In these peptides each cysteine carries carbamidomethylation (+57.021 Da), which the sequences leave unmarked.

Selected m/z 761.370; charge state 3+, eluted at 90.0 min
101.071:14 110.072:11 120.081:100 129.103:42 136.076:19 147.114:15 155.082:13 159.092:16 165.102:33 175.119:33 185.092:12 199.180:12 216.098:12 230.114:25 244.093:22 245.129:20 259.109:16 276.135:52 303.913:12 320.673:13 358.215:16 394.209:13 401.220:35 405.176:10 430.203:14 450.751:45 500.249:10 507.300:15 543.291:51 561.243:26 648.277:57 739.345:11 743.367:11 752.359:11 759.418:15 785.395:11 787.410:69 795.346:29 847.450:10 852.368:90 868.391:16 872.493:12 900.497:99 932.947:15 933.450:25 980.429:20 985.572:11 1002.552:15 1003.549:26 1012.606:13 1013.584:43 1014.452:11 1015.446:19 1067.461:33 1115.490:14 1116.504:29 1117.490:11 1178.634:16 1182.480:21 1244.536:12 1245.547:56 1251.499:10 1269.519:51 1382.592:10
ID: GRSEIPFLISDSQGFSCPER
Estimated probability: 99%
Molecular formula: C98H152N28O33S | Calculated mass: 2281.0797 Da | Explained intensity: 59% | Backbone bonds with an ion: 15 of 19 | Protein: Desmoglein-2 (Dsg2, O55111) | Protein's organism: Mus musculus | Neutral mass: 2281.088 Da | Order not shown by the fragments: G1-E4, P18-E19
Fragment annotation:
175.119 y1
401.220 y3
561.243 y4
648.277 y5
795.346 y6
852.368 y7
980.429 y8
1067.461 y9
1182.480 y10
1269.519 y11
1382.592 y12
430.203 b4
543.291 b5
320.673 b6 2+
787.410 b7
394.209 b7 2+
900.497 b8
450.751 b8 2+
1013.584 b9
507.300 b9 2+
1251.499 y11-H2O
739.345 y13-H2O 2+
759.418 a7
216.098 internal-SQ
245.129 internal-PF
358.215 internal-IPF
101.071 imm Q
120.081 imm F

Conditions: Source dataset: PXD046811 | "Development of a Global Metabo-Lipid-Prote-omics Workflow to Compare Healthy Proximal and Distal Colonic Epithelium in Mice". Species sampled: Mus musculus. Experimental condition: genotype: wild type; health: healthy. The digestion used trypsin. Mass spectrometer Q Exactive HF-X, fragmentation HCD.